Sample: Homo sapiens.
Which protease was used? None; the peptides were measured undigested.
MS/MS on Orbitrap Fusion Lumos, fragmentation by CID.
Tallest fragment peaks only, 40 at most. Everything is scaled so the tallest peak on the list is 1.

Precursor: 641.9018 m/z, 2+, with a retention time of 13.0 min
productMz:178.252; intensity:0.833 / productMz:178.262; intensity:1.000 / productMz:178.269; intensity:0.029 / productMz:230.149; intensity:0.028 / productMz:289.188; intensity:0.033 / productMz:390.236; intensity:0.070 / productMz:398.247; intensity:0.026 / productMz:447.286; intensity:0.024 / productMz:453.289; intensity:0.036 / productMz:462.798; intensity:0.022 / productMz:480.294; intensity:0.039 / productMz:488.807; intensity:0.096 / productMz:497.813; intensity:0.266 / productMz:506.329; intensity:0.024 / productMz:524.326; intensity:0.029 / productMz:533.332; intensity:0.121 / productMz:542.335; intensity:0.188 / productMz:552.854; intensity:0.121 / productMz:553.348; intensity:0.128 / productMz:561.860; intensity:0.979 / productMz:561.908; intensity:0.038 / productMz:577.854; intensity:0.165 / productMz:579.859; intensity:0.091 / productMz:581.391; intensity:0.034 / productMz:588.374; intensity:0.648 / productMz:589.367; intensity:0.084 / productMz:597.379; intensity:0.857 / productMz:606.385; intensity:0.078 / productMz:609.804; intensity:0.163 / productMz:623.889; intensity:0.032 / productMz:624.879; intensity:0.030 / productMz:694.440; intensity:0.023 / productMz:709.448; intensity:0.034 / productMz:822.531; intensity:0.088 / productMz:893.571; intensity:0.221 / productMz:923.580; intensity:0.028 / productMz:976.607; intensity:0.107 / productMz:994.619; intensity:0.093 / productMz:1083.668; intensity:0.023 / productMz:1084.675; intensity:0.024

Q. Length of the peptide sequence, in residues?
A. The peptide has 12 residues.

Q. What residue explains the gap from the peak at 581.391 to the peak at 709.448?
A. Between the peaks lies a gap of 128.057, matching glutamine (Q), for which the residue mass is 128.059.

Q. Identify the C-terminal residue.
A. A, that is, alanine.

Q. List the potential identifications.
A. KAPRKQLATKAA - 99%

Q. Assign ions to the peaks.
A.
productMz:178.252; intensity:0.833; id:? / productMz:178.262; intensity:1.000; id:? / productMz:178.269; intensity:0.029; id:? / productMz:230.149; intensity:0.028; id:internal TK / productMz:289.188; intensity:0.033; id:y3 / productMz:390.236; intensity:0.070; id:y4 / productMz:398.247; intensity:0.026; id:? / productMz:447.286; intensity:0.024; id:b8^2 / productMz:453.289; intensity:0.036; id:b4 / productMz:462.798; intensity:0.022; id:? / productMz:480.294; intensity:0.039; id:? / productMz:488.807; intensity:0.096; id:b9-H2O^2 / productMz:497.813; intensity:0.266; id:b9^2 / productMz:506.329; intensity:0.024; id:? / productMz:524.326; intensity:0.029; id:? / productMz:533.332; intensity:0.121; id:y10-H2O^2 / productMz:542.335; intensity:0.188; id:y10^2 / productMz:552.854; intensity:0.121; id:b10-H2O^2 / productMz:553.348; intensity:0.128; id:b10-NH3^2 / productMz:561.860; intensity:0.979; id:b10^2 / productMz:561.908; intensity:0.038; id:? / productMz:577.854; intensity:0.165; id:y11^2 / productMz:579.859; intensity:0.091; id:? / productMz:581.391; intensity:0.034; id:b5 / productMz:588.374; intensity:0.648; id:b11-H2O^2 / productMz:589.367; intensity:0.084; id:? / productMz:597.379; intensity:0.857; id:b11^2 / productMz:606.385; intensity:0.078; id:? / productMz:609.804; intensity:0.163; id:? / productMz:623.889; intensity:0.032; id:? / productMz:624.879; intensity:0.030; id:? / productMz:694.440; intensity:0.023; id:internal PRKQLA / productMz:709.448; intensity:0.034; id:b6 / productMz:822.531; intensity:0.088; id:b7 / productMz:893.571; intensity:0.221; id:b8 / productMz:923.580; intensity:0.028; id:? / productMz:976.607; intensity:0.107; id:b9-H2O / productMz:994.619; intensity:0.093; id:b9 / productMz:1083.668; intensity:0.023; id:y10 / productMz:1084.675; intensity:0.024; id:y10 iso1

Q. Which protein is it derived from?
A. Histone H3.3 (H3-3A, P84243), residues 15 to 26; the same sequence is also encoded elsewhere (other genes: 4).

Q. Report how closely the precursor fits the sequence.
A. Calc. m/z 641.9013, error +0.7 ppm.

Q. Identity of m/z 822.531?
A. m/z 822.531 is assigned as b7, that is, the first 7 residues (KAPRKQL), charge 1+.